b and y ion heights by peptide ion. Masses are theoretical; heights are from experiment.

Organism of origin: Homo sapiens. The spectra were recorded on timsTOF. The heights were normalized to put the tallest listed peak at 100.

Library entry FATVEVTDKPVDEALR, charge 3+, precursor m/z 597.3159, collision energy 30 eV
288.203 27 y2+
320.160 21 b3+
359.240 18 y3+
400.219 91 y7++
464.267 26 y8++
488.283 25 y4+
521.780 26 y9++
548.271 17 b5+
572.304 60 y10++
603.310 20 y5+
621.838 34 y11++
686.359 62 y12++
702.378 30 y6+
716.354 23 b13++
735.894 31 y13++
786.417 88 y14++
799.431 84 y7+
821.936 100 y15++
863.415 17 b8+
927.526 21 y8+
1042.553 3 y9+
1143.600 18 y10+
1371.711 11 y12+

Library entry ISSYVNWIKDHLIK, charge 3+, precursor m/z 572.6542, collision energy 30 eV
201.123 67 b2+
373.281 100 y3+
510.340 61 y4+
583.838 94 y9++
625.367 47 y5+
633.372 72 y10++
664.330 42 b6+
672.341 68 b11++
714.904 50 y11++
753.462 13 y6+
758.420 67 y12++
801.936 84 y13++
866.546 60 y7+
1052.625 34 y8+
1166.668 62 y9+
1265.736 43 y10+
1343.674 18 b11+

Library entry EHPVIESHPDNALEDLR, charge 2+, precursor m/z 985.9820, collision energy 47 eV
267.109 100 b2+
288.203 45 y2+
403.230 40 y3+
463.230 50 b4+
532.273 29 y4+
576.314 60 b5+
705.357 18 b6+
830.437 39 y7+
929.448 45 b8+
1042.516 16 y9+
1141.527 56 b10+
1179.575 46 y10+
1395.650 40 y12+
1508.734 74 y13+

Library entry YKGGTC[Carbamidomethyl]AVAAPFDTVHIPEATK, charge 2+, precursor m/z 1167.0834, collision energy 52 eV
406.208 12 b4+
545.293 40 y5+
738.324 43 b7+
795.436 53 y7+
908.429 41 b9+
979.467 100 b10+
995.552 28 y9+
1354.700 11 y12+

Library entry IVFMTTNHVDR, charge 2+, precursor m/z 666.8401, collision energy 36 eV
290.146 37 y2+
360.228 100 b3+
389.214 22 y3+
526.273 33 y4+
640.316 21 y5+
741.364 62 y6+
842.411 26 y7+
973.452 25 y8+
1043.534 21 b9+
1120.520 40 y9+

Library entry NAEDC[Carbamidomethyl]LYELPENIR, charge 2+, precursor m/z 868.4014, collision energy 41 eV
315.130 15 b3+
430.157 34 b4+
531.289 10 y4+
590.188 25 b5+
628.341 100 y5+
703.272 12 b6+
741.425 31 y6+
866.335 15 b7+
870.468 40 y7+
995.378 13 b8+
1033.531 23 y8+
1108.462 22 b9+
1146.615 12 y9+
1306.646 9 y10+
1421.673 12 y11+

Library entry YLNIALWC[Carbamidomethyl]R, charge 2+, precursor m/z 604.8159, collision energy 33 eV
391.198 73 b3+
521.229 83 y3+
634.313 63 y4+
705.350 65 y5+
818.434 42 y6+
932.477 100 y7+
1034.513 48 b8+

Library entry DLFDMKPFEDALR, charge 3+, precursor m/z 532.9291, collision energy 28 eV
359.240 66 y3+
424.219 47 y7++
488.267 27 y8++
553.787 47 y9++
603.310 54 y5+
611.300 73 y10++
684.834 75 y11++
750.378 62 y6+
847.402 100 b7+
847.431 82 y7+
975.526 18 y8+
1106.566 20 y9+

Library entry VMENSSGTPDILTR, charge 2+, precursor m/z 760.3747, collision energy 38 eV
231.116 41 b2+
276.167 41 y2+
360.159 33 b3+
389.251 82 y3+
474.202 24 b4+
502.335 31 y4+
561.234 46 b5+
617.362 47 y5+
648.266 24 b6+
705.287 21 b7+
714.414 93 y6+
806.335 30 b8+
815.462 34 y7+
872.484 100 y8+
959.516 45 y9+
1046.548 6 y10+
1131.499 23 b11+
1160.591 25 y11+
1289.633 12 y12+